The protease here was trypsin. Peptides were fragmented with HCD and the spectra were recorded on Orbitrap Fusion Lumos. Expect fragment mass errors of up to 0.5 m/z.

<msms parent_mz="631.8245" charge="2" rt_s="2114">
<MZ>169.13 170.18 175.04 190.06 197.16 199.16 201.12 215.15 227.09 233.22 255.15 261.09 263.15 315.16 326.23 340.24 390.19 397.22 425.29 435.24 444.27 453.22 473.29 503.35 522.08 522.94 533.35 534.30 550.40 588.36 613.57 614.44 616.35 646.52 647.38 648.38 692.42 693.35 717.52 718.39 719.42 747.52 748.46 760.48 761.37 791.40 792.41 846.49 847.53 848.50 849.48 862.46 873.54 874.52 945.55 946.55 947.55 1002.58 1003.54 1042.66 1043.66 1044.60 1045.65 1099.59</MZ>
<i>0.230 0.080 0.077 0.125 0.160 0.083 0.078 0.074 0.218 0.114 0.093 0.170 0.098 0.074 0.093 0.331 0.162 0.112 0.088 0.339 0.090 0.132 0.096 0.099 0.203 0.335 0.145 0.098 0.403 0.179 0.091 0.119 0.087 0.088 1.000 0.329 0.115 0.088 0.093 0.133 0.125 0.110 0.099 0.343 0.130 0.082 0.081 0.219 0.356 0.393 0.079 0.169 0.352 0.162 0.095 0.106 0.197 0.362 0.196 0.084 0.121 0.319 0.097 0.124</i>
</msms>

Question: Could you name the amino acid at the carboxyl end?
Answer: R (arginine).

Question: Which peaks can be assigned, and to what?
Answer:
y1 +R: 175.04
y3 +YP: 435.24
y4 +D: 550.40
y5 +P: 647.38
y6 +L: 760.48
y7 +L: 873.54
y8 +E: 1002.58
y9 +P: 1099.59
b2 +YP: 261.09
b3 +E: 390.19
b4 +L: 503.35
b5 +L: 616.35
y2-NH3: 255.15
y5-H2O^2: 315.16
a2: 233.22
a5: 588.36
y5 M+1: 648.38
y6 M+1: 761.37
y7 M+1: 874.52
y8 M+1: 1003.54

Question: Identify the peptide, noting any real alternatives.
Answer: YPELLPDYPR
Estimated confidence: almost certain, 99%
Lower-ranked matches: none found

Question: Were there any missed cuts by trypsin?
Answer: Count: 0.